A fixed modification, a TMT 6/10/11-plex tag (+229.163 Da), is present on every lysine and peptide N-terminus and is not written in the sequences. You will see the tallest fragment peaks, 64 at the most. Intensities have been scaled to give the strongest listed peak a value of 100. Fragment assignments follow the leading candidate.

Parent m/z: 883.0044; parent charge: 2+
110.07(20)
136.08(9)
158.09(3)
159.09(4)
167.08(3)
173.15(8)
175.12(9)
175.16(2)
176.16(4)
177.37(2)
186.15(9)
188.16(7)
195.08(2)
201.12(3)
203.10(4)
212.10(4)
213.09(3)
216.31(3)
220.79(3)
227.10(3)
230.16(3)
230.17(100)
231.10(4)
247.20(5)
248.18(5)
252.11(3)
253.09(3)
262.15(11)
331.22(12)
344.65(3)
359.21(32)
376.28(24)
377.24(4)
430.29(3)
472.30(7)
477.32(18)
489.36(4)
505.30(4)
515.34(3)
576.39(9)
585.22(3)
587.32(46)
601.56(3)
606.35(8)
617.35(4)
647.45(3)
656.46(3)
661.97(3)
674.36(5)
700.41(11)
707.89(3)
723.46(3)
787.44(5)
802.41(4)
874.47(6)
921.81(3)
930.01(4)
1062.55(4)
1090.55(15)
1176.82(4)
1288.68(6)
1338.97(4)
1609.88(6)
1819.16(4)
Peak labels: tag ion 230.17, a1 331.22, b1 359.21, y1 376.28, b2 472.30, y2 477.32, y3 576.39, b3 587.32, b4 700.41, b5 787.44, b6 874.47, a8 1062.55, b8 1090.55, b10 1288.68
Peptide call: ELDLSSSEVVTK
Reliability: confident
Molecular formula: C71[13C]8H135N15[15N]2O27
Calculated mass: 1763.9922 Da
Matched intensity: 56%
Bond coverage: 10 of 11
Protein's organism: Pisum sativum
Order not fixed by the main ion series: S7-E8

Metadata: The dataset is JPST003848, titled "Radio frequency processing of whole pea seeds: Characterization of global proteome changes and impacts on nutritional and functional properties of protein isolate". The sample derives from Lathyrus oleraceus subsp. oleraceus. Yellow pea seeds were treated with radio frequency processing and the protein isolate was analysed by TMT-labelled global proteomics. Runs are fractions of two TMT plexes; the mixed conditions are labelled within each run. Conditions of this sample: material: seed protein isolate. Cleaved with trypsin. Tandem mass spectra were obtained on Q Exactive by means of HCD fragmentation.